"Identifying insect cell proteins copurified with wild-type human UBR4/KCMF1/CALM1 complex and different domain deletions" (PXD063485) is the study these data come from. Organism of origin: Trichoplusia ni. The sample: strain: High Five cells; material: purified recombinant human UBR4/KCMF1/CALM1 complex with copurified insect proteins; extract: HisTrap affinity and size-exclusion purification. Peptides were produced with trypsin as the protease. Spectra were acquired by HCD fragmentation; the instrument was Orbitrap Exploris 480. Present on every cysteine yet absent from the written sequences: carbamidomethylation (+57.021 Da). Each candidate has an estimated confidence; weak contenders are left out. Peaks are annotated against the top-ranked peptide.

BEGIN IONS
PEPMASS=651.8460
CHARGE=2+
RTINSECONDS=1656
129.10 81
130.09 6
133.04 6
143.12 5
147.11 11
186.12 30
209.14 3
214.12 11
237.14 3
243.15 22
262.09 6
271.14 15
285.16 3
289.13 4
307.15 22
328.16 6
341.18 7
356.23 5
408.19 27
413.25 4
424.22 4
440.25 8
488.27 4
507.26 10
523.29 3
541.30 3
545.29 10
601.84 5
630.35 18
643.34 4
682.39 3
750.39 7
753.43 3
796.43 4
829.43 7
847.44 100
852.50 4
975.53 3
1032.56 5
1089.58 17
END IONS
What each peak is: y1 (147.11), y2 (307.15), y3 (408.19), y4 (507.26), y7 (750.39), y8 (847.44), y8^2 (424.22), y9 (975.53), y9^2 (488.27), y10 (1032.56), y11 (1089.58), y11^2 (545.29), y12^2 (601.84), b2 (214.12), b3 (271.14), b4 (328.16), b9 (796.43), y1-H2O (129.10), y1-NH3 (130.09), y2-H2O (289.13), y8-H2O (829.43), a2 (186.12), a3 (243.15), p-NH3^2 (643.34), int(TC) (262.09), int(PGSV) (341.18), int(IGGK) (356.23), int(PGSVV) (440.25), int(PGSVVT) (541.30), immonium C(cam) (133.04)
Matches:
1. [Carbamyl]-GIGGKPGSVVTCK (90%)
Precursor mass error: +1.0 ppm
Share of listed intensity explained: 90%
Cleavages seen: 10 of 12
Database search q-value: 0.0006
Species: Trichoplusia ni
Residues the ladder does not order: G7-V9